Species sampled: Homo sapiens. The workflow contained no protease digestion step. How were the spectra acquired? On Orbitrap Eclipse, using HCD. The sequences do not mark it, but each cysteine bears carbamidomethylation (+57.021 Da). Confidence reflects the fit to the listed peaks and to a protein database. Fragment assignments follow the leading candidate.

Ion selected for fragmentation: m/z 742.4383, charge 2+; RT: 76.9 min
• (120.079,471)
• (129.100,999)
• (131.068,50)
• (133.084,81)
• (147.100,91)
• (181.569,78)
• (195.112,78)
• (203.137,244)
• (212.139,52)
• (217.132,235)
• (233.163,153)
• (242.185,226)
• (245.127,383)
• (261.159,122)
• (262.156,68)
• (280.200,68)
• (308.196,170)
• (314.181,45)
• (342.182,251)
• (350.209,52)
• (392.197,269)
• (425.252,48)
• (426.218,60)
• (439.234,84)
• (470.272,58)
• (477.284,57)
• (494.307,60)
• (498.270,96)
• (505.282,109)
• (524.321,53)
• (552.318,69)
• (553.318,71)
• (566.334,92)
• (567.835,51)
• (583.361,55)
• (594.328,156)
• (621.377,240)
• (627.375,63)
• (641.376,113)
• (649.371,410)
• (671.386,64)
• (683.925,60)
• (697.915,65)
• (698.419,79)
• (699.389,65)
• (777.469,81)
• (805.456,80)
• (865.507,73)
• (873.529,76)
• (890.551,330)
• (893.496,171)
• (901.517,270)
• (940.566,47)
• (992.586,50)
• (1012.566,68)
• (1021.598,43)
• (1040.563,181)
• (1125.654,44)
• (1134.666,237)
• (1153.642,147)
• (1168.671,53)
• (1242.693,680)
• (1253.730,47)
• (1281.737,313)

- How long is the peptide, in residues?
  Residue count: 13.

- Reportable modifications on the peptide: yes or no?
  No.

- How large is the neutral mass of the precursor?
  The expression (m/z − 1.00728) × 2 evaluates to 1482.862 Da.

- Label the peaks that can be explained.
  y11 1242.693, Imm-F 120.079, int(PPFPPI) 649.371, b8 890.551, b11 1281.737, y8 901.517, int(PFF) 392.197, int(PPF) 342.182, y2 203.137, b10 1134.666, b2 242.185, int(PPI) 308.196, y5 594.328, b11 2+ 641.376, int(IPFF) 505.282, b5-NH3 566.334, int(PPFP) 439.234, b7 777.469, b12 2+ isotope 698.419, b8-NH3 873.529, int(PFPPI) 552.318, int(PPIPFF) 699.389, b12 2+ 697.915, b9 2+ 494.307, b5 583.361, y3 350.209, b10 2+ 567.835

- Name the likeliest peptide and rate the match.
  LKPPFPPIPFFLA
ID confidence: 0.99

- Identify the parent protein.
  Opiorphin prepropeptide (OPRPN, Q99935), residues 120 to 132.

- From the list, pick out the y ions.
  y2, y3, y5, y8 and y11.